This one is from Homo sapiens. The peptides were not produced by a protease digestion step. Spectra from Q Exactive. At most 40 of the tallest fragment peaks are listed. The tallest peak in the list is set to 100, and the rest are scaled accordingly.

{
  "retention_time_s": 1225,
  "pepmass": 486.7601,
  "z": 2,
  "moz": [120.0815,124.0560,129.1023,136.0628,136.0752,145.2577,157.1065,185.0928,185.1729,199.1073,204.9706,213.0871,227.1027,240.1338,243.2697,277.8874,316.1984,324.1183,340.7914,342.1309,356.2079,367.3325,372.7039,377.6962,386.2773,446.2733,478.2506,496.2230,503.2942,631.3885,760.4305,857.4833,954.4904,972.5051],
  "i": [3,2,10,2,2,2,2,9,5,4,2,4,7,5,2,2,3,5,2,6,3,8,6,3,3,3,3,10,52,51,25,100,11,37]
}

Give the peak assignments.
446.2733 [y4+] | 503.2942 [y5+] | 631.3885 [y6+] | 316.1984 [y6++] | 760.4305 [y7+] | 857.4833 [y8+] | 213.0871 [b2+] | 342.1309 [b3+] | 377.6962 [b7++] | 324.1183 [b3-H2O+] | 227.1027 [b4-NH3++] | 185.0928 [a2+] | 478.2506 [precursor-NH3++]

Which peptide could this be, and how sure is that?
DPEKGARSL - 0.99

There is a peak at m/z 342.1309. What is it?
m/z 342.1309: b3+, the first 3 residues (DPE), charge 1+.

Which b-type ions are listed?
b2, b3 and b7.

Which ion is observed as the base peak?
The signal at m/z 857.4833 corresponds to y8+, namely the last 8 residues (PEKGARSL), charge 1+.

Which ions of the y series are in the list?
y4, y5, y6, y7 and y8.